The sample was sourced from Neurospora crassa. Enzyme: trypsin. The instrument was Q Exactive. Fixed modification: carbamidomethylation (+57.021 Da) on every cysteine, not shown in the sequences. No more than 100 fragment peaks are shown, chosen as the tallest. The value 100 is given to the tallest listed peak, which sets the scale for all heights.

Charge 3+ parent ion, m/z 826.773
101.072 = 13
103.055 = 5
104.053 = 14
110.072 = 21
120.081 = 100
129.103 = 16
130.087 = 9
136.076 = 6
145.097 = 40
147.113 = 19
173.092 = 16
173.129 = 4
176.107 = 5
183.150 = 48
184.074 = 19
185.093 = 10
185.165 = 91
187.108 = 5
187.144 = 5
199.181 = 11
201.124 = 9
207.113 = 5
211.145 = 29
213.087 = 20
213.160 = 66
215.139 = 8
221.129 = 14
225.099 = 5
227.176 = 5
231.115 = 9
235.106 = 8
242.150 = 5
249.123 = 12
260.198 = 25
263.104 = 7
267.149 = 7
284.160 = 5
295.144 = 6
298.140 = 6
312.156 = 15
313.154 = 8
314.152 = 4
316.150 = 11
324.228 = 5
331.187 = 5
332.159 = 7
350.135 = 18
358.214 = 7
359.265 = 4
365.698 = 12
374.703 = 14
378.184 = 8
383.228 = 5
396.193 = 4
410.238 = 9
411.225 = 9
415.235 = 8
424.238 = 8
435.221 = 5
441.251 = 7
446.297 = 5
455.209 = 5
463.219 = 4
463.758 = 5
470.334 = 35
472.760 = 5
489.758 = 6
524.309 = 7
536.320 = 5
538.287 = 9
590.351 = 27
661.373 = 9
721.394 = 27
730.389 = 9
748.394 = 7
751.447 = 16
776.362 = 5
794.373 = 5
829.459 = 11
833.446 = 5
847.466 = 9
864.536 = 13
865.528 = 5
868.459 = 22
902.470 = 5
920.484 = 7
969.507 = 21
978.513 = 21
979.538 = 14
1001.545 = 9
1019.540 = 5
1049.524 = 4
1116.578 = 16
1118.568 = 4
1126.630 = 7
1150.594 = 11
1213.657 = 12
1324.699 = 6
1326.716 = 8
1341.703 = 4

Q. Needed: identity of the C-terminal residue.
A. Lysine, written K.

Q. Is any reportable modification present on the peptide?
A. No reportable modification.

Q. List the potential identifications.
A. {"VLISDFFTTLQSFDIGSHPILK": "probable, 90%"}

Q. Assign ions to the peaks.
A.
- 120.081: Imm-F
- 185.165: a2
- 213.160: b2
- 470.334: y4
- 260.198: y2
- 110.072: Imm-H
- 147.113: y1
- 350.135: internal SDF
- 129.103: y1-18
- 751.447: y7
- 864.536: y8
- 101.072: Imm-Q
- 1213.657: y11
- 316.150: internal ISD
- 130.087: y1-17
- 378.184: internal FFT-18
- 1126.630: y10
- 298.140: internal ISD-18
- 1324.699: y12-17
- 324.228: internal PIL
- 187.144: y3^2
- 463.219: internal ISDF
- 396.193: internal FFT
- 1341.703: y12

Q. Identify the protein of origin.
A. Uncharacterized protein (NCU02272, Q7S594), residues 66 to 87.

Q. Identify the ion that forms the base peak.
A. m/z: 120.081 | Ion: Imm-F | Description: the immonium ion of phenylalanine

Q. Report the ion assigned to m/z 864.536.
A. The peak at m/z 864.536 comes from y8, that is, the last 8 residues (IGSHPILK), charge 1+.